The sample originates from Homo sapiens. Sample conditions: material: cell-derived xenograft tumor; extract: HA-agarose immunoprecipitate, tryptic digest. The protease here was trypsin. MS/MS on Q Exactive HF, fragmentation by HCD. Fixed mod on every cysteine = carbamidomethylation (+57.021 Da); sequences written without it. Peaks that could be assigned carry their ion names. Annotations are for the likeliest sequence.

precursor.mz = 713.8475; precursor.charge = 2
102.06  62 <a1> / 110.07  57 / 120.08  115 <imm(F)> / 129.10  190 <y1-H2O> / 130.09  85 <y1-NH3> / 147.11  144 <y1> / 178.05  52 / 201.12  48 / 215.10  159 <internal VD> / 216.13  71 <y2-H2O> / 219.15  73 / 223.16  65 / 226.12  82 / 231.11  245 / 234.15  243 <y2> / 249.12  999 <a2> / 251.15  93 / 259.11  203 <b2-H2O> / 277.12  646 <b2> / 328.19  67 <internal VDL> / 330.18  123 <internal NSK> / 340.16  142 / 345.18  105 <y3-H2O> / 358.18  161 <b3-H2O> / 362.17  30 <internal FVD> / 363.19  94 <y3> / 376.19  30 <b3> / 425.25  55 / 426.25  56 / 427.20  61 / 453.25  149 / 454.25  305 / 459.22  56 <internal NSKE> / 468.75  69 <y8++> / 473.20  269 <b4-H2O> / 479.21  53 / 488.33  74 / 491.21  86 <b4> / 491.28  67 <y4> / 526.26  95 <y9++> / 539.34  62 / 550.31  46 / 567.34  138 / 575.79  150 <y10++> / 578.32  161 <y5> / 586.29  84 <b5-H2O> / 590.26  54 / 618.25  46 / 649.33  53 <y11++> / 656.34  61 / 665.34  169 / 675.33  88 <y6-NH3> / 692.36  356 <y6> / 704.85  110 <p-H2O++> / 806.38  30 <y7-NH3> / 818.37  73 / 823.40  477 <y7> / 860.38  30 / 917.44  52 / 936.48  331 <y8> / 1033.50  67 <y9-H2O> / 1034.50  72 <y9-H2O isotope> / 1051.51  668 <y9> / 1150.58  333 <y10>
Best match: EFVDLMNSKESK
Conf.: 99%
Modified residues: none; Chemical formula: C61H99N15O22S; Theoretical neutral mass: 1425.6810 Da; Precursor mass error: -0.4 ppm; Backbone bonds with an ion: 11 of 11; From protein: Gamma-butyrobetaine dioxygenase (BBOX1, O75936); Protein's organism: Homo sapiens; Observed mass: 1425.680 Da; Order not fixed by the main ion series: none